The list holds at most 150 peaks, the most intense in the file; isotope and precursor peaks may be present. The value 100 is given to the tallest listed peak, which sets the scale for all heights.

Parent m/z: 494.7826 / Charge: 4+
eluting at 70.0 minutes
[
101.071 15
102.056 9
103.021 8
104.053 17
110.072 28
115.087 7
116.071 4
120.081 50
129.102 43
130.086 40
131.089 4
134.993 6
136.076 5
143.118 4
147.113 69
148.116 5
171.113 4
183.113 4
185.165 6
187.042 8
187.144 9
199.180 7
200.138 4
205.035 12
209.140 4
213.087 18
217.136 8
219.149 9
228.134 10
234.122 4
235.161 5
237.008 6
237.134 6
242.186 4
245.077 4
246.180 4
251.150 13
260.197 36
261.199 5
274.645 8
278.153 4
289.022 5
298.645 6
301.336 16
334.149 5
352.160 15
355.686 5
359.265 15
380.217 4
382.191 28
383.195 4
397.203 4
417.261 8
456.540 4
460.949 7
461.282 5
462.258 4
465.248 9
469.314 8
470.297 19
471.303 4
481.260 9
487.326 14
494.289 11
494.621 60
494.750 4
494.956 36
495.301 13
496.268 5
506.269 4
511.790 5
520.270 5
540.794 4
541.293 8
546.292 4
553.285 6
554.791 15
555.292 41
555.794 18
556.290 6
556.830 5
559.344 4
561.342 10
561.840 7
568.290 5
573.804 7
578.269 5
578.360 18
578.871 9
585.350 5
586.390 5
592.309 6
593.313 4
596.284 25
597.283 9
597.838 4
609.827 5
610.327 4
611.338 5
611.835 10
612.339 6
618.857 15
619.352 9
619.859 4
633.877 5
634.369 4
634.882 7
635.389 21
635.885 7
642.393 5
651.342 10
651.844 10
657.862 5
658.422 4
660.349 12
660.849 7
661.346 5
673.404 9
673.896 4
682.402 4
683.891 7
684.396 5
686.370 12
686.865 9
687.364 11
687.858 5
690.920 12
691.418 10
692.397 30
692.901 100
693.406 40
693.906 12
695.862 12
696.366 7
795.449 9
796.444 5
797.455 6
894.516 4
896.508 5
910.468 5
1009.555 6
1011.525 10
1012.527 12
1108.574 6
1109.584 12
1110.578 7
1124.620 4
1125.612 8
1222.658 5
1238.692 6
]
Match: MLHVDPQQRLTAVQVLK
Confidence in the match: 99%
Next best: n/a
Modified residues: none; Share of listed intensity explained: 37%; Backbone bonds with an ion: 13 of 16; Precursor neutral mass: 1975.101 Da; Residues the ladder does not order: M1-H3, Q8-R9
Peak identities: 101.071 is imm Q; 104.053 is imm M; 110.072 is imm H; 129.102 is y1-H2O; 130.086 is y1-NH3; 131.089 is y1-NH3 iso1; 147.113 is y1; 148.116 is y1 iso1; 217.136 is a2; 242.186 is y2-H2O; 260.197 is y2; 261.199 is y2 iso1; 298.645 is b5²⁺; 352.160 is int(HVD); 359.265 is y3; 382.191 is b3; 383.195 is b3 iso1; 460.949 is y12³⁺; 461.282 is y12³⁺ iso1; 465.248 is int(LHVD); 469.314 is y4-H2O; 470.297 is y4-NH3; 471.303 is y4-NH3 iso1; 481.260 is b4; 487.326 is y4; 553.285 is b9²⁺; 568.290 is a5; 578.269 is b5-H2O; 578.360 is y10²⁺; 586.390 is y5; 596.284 is b5; 597.283 is b5 iso1; 609.827 is b10²⁺; 610.327 is b10²⁺ iso1; 633.877 is y11-NH3²⁺; 642.393 is y11²⁺; 651.342 is b11-H2O²⁺; 651.844 is b11-H2O²⁺ iso1; 660.349 is b11²⁺; 660.849 is b11²⁺ iso1; 661.346 is b11²⁺ iso2; 682.402 is y12-NH3²⁺; 687.364 is b12-NH3²⁺; 690.920 is y12²⁺; 691.418 is y12²⁺ iso1; 695.862 is b12²⁺; 696.366 is b12²⁺ iso1

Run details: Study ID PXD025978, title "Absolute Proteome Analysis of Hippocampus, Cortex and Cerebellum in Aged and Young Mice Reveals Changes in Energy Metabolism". The analysed material came from Mus musculus. Sample details: strain: C57BL/10J; extract: SDS lysate, MED FASP LysC and trypsin digest. Digestion protease: trypsin. Precursors were fragmented using HCD; instrument: Q Exactive HF.